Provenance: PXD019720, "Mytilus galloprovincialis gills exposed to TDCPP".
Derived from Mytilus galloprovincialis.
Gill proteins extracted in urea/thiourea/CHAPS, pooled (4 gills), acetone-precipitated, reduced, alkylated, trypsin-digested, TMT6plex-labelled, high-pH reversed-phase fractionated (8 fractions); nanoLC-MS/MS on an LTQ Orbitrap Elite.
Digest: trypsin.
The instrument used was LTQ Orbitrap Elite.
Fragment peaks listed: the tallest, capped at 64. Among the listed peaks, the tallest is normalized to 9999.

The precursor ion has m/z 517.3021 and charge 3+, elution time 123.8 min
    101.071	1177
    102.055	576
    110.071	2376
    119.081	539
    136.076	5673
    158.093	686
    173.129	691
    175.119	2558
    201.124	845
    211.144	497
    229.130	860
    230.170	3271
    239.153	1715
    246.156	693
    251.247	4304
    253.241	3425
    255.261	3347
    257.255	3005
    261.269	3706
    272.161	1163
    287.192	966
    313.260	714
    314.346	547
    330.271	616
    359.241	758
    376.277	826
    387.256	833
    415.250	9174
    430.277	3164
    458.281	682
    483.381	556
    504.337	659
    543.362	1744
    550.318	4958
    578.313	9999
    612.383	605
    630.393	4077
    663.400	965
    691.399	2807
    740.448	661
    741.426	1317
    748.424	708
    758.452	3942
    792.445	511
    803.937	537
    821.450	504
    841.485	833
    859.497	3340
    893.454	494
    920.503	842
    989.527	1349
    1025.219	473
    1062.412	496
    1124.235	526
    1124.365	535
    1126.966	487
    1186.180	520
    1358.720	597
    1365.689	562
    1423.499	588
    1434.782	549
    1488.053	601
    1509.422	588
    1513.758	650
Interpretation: [+229.1629]-GQYLTQSLAIAR
Posterior probability: 99%
PTMs: a TMT 6/10/11-plex tag on the N-terminus
Precursor mass error: +1.2 ppm
Matched intensity: 65%
Bonds covered: 11 of 11
Protein match: Prostaglandin-H2 D-isomerase / glutathione transferase (MGAL_10B019345, A0A8B6GEG5)
Residues: 58-69
Species: Mytilus galloprovincialis
Measured neutral mass: 1548.884 Da
Peak assignments: 101.071 = imm(Q) | 136.076 = imm(Y) | 158.093 = y1-NH3 | 173.129 = internal SL-CO | 175.119 = y1 | 201.124 = internal SL | 229.130 = y2-NH3 | 230.170 = whole tag | 246.156 = y2 | 272.161 = internal SLA | 287.192 = b1 | 359.241 = y3 | 387.256 = a2 | 415.250 = b2 | 430.277 = y4 | 543.362 = y5 | 550.318 = a3 | 578.313 = b3 | 612.383 = y6-H2O | 630.393 = y6 | 663.400 = a4 | 691.399 = b4 | 740.448 = y7-H2O | 741.426 = y7-NH3 | 758.452 = y7 | 792.445 = b5 | 841.485 = y8-H2O | 859.497 = y8 | 920.503 = b6 | 989.527 = b7-H2O